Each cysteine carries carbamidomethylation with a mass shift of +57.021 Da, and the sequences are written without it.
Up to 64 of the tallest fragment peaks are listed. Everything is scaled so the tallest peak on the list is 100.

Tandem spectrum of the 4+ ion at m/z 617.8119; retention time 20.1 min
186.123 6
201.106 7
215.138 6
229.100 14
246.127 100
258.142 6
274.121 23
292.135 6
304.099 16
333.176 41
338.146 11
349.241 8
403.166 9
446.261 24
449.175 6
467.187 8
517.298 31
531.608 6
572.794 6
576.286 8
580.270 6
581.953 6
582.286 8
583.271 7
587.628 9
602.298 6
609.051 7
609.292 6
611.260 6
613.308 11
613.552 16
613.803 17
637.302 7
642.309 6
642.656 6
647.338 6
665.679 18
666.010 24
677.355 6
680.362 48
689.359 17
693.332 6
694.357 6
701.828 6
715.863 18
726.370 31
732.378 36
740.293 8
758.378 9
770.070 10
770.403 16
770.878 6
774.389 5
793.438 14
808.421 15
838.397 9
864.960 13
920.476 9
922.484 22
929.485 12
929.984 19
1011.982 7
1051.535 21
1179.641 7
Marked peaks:
- y3 +GEK, 333.176
- y4 +I, 446.261
- y5 +A, 517.298
- y6 +Y, 680.362
- y7 +I, 793.438
- y8 +E, 922.484
- y9 +E, 1051.535
- y10 +K, 1179.641
- y11^2 +N, 647.338
- y12^2 +H, 715.863
- y14^2 +GK, 808.421
- y15^2 +I, 864.960
- y16^2 +E, 929.485
- y17^3 +H, 665.679
- y18^3 +A, 689.359
- y19^3 +E, 732.378
- y20^3 +L, 770.070
- b2 +CL, 274.121
- b3 +E, 403.166
- b5 +AH, 611.260
- b6 +E, 740.293
- b14^2, 838.397
- b17^2 +IYA, 1011.982
- y2-H2O, 258.142
- y16-H2O^2, 920.476
- a2, 246.127
- parent-H2O^4, 613.308
- parent-NH3^4, 613.552
- internal GK, 186.123
- internal EAH, 338.146
- internal EAHE, 467.187
- parent-NH3^4+i, 613.803
- y17^3+i, 666.010
- y20^3+i, 770.403
- y16^2+i, 929.984
Matches:
* CLEAHEIGKHNKEEIYAIGEK	almost certain
Modifications: only the fixed ones | Theoretical neutral mass: 2467.2166 Da | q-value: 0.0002

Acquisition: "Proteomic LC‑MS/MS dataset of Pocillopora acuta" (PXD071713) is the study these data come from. Species sampled: Pocillopora acuta. The sample: material: whole larvae (pool of 10); time: planula larva. Peptides were generated by digestion with trypsin. Spectra from Q Exactive HF, fragmentation method HCD.